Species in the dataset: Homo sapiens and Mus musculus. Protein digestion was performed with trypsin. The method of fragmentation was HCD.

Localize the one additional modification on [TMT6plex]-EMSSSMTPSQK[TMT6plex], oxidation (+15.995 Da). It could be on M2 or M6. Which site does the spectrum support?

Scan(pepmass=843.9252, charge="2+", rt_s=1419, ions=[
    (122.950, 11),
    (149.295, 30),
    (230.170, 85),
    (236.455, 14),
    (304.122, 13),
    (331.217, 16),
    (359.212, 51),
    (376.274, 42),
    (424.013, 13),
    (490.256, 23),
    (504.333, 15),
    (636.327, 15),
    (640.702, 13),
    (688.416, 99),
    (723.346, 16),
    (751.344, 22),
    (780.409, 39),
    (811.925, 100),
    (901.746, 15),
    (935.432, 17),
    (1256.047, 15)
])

The modification is on M6: [TMT6plex]-EMSSSM[Oxidation]TPSQK[TMT6plex]. The assignment to M6 agrees with b2 at 490.256 and b5 at 751.344, while the assignment to M2 does not.

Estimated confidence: confident, 99%
What each peak is: {"precursor-CH4SO^2": 811.93, "y4": 688.42, "whole tag": 230.17, "b1": 359.21, "y1": 376.27, "b2": 490.26, "b5": 751.34, "b7-CH4SO": 935.43, "a1": 331.22, "y2": 504.33}